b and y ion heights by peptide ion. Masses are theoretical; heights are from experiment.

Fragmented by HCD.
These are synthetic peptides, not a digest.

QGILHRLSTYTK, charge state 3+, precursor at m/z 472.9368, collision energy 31
> 147.113:48 (y1)
> 186.087:8 (b2)
> 248.160:28 (y2)
> 299.171:8 (b3)
> 411.224:8 (y3)
> 434.748:32 (y7(2+))
> 503.277:100 (y8(2+))
> 512.271:8 (y4)
> 559.819:64 (y9(2+))
> 599.304:12 (y5)
> 616.362:20 (y10(2+))
> 635.849:16 (b11(2+))
> 644.872:36 (y11(2+))
> 712.388:8 (y6)

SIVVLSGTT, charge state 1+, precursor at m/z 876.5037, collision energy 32
> 201.123:34 (b2)
> 300.192:100 (b3)
> 399.260:55 (b4)
> 478.251:7 (y5)
> 512.344:10 (b5)

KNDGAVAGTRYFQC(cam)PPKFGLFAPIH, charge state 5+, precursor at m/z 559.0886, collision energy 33
> 156.077:100 (y1)
> 183.610:5 (y3(2+))
> 243.145:3 (b2)
> 269.161:15 (y2)
> 292.663:3 (y5(2+))
> 358.172:3 (b3)
> 366.214:33 (y3)
> 415.194:3 (b4)
> 437.251:15 (y4)
> 485.757:2 (b10(2+))
> 486.231:25 (b5)
> 563.824:4 (y10(2+))
> 567.289:4 (b11(2+))
> 584.319:7 (y5)
> 585.299:14 (b6)
> 612.350:13 (y11(2+))
> 640.823:4 (b12(2+))
> 692.366:3 (y12(2+))
> 693.693:2 (y17(3+))
> 699.011:3 (b19(3+))
> 704.852:8 (b13(2+))
> 712.700:4 (y18(3+))
> 713.358:6 (b8)
> 736.379:6 (y19(3+))
> 736.705:6 (b20(3+))
> 754.425:2 (y7)
> 784.867:6 (b14(2+))
> 833.394:1 (b15(2+))
> 881.920:1 (b16(2+))
> 901.493:2 (y8)

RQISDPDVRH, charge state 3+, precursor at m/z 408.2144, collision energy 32
> 156.077:21 (y1)
> 206.127:15 (y3(2+))
> 243.145:5 (b4(2+))
> 285.167:54 (b2)
> 312.167:49 (y5(2+))
> 398.251:25 (b3)
> 411.246:77 (y3)
> 485.283:14 (b4)
> 526.273:61 (y4)
> 600.310:100 (b5)
> 623.326:37 (y5)
> 738.353:4 (y6)
> 812.390:10 (b7)

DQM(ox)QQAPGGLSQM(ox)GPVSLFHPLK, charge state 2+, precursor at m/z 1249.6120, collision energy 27
> 244.093:7 (b2)
> 357.250:42 (y3)
> 391.128:14 (b3)
> 494.309:15 (y4)
> 519.187:12 (b4)
> 641.377:10 (y5)
> 647.245:33 (b5)
> 718.282:100 (b6)
> 754.461:10 (y6)
> 841.493:18 (y7)
> 872.357:4 (b8)
> 890.974:37 (y17(2+))
> 926.493:14 (y18(2+))
> 929.378:5 (b9)
> 990.522:6 (y19(2+))
> 1037.614:5 (y9)
> 1042.462:11 (b10)
> 1054.552:8 (y20(2+))
> 1094.636:17 (y10)
> 1128.069:7 (y21(2+))
> 1192.099:11 (y22(2+))
> 1369.730:6 (y12)
> 1456.762:18 (y13)
> 1569.846:6 (y14)
> 1626.867:4 (y15)
> 1683.889:5 (y16)
> 1780.941:82 (y17)
> 1851.979:19 (y18)

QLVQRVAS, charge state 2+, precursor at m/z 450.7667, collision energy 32
> 106.050:7 (y1)
> 177.087:6 (y2)
> 242.150:9 (b2)
> 313.193:2 (b5(2+))
> 330.195:3 (y6(2+))
> 341.218:4 (b3)
> 398.245:8 (b7(2+))
> 432.257:20 (y4)
> 560.315:58 (y5)
> 625.378:2 (b5)
> 659.383:100 (y6)
> 724.446:1 (b6)
> 772.468:13 (y7)

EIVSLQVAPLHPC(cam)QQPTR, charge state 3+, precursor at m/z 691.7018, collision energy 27
> 175.119:3 (y1)
> 243.134:60 (b2)
> 342.202:13 (b3)
> 373.219:5 (y3)
> 429.234:10 (b4)
> 443.714:3 (y7(2+))
> 501.278:1 (y4)
> 512.243:13 (y8(2+))
> 542.318:4 (b5)
> 568.785:2 (y9(2+))
> 617.311:67 (y10(2+))
> 629.337:5 (y5)
> 652.830:100 (y11(2+))
> 670.377:7 (b6)
> 702.364:88 (y12(2+))
> 766.394:82 (y13(2+))
> 769.445:3 (b7)
> 789.367:2 (y6)
> 822.936:44 (y14(2+))
> 840.483:2 (b8)
> 866.452:97 (y15(2+))
> 886.420:44 (y7)
> 915.986:52 (y16(2+))
> 1023.479:9 (y8)
> 1136.563:3 (y9)
> 1233.616:20 (y10)
> 1304.653:7 (y11)

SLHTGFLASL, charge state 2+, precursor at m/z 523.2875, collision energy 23
> 132.102:29 (y1)
> 201.123:6 (b2)
> 219.134:100 (y2)
> 290.171:11 (y3)
> 338.182:4 (b3)
> 378.706:4 (b7(2+))
> 403.255:2 (y4)
> 414.224:19 (b8(2+))
> 439.230:3 (b4)
> 457.740:21 (b9(2+))
> 496.251:2 (b5)
> 643.320:12 (b6)
> 756.404:33 (b7)
> 827.441:81 (b8)
> 914.473:29 (b9)